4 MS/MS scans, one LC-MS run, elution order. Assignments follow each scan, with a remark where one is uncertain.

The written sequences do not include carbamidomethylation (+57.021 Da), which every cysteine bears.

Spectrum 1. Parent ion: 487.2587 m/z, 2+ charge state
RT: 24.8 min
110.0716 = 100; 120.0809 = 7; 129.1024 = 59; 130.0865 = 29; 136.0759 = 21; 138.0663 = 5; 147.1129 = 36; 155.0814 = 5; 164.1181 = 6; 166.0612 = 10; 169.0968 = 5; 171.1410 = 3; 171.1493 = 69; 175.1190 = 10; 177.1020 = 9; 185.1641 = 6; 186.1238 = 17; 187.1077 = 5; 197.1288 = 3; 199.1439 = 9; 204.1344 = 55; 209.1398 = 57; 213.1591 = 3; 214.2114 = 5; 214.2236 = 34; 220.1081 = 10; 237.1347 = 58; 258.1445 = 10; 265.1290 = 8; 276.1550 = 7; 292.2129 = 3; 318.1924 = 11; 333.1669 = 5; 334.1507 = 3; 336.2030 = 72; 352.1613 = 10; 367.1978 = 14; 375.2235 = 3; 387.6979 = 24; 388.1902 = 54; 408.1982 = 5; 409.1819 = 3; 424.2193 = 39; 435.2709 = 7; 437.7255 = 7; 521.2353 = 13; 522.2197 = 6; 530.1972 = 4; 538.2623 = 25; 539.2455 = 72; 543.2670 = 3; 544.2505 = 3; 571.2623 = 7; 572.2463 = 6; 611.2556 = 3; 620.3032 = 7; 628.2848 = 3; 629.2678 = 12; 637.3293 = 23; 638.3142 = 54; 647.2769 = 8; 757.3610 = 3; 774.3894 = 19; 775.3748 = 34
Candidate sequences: no confident match
Seems to contain ions of: VVHVNGYGK (2+, m/z 486.77): y1 147.1129, b2 199.1439, y2 204.1344, b3 336.2030, y3 367.1978, y4 424.2193, b4 435.2709, y5 538.2623, y6 637.3293, y7 774.3894

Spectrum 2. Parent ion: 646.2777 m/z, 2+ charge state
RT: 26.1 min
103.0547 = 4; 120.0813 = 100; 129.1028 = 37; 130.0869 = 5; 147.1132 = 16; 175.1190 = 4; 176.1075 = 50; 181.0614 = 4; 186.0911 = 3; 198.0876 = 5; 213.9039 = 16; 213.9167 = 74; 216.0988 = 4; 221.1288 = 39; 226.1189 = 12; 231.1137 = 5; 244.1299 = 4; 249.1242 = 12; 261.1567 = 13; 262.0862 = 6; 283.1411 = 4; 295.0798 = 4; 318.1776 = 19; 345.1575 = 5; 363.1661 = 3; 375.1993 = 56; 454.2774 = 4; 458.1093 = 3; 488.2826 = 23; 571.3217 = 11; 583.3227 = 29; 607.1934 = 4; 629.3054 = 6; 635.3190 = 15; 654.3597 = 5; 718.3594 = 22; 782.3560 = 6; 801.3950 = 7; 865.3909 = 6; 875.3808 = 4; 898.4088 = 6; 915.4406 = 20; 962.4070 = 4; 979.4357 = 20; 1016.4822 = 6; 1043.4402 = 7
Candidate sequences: unknown

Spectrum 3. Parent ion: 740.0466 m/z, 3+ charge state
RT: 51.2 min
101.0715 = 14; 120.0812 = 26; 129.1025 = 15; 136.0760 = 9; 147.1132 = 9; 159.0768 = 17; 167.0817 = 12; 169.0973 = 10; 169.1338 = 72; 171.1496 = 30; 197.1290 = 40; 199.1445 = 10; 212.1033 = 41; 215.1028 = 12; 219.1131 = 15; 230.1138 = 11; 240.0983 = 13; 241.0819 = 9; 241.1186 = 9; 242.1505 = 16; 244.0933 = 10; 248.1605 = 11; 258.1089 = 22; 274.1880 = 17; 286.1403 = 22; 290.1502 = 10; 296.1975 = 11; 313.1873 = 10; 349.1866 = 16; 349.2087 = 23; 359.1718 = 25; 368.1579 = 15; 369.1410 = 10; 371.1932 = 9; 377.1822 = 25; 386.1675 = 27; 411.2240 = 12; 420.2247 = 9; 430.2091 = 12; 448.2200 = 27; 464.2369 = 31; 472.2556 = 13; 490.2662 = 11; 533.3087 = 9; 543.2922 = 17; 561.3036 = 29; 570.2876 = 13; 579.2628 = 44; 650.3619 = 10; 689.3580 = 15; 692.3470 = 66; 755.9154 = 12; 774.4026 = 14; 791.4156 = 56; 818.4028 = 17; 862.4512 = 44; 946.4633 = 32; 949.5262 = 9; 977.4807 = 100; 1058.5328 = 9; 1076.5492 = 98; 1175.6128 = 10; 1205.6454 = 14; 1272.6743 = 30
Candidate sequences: no peptide assigned

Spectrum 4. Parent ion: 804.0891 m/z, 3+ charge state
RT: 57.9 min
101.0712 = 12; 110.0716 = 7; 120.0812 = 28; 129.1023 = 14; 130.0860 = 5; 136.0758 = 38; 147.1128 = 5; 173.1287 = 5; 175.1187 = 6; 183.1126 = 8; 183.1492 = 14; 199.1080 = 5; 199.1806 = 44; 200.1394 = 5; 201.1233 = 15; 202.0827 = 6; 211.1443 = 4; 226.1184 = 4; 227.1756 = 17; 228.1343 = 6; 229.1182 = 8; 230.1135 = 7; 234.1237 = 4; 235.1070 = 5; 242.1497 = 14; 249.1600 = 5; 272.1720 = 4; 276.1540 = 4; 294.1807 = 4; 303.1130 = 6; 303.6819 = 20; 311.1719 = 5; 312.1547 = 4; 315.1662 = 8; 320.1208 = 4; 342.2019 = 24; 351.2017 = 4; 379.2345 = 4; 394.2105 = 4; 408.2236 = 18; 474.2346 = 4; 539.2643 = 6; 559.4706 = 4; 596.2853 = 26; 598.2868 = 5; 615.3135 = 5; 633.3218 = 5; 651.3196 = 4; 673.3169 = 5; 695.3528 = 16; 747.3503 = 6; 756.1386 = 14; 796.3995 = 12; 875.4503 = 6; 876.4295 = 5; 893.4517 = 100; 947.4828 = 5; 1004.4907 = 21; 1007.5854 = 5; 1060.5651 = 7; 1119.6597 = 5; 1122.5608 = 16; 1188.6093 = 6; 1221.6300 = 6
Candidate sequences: no confident match

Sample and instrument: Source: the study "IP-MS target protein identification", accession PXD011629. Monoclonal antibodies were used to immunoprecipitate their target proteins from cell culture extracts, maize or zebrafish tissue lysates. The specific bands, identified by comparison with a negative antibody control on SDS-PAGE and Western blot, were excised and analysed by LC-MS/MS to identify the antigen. Proteolysis was carried out with trypsin. Frag. method: HCD.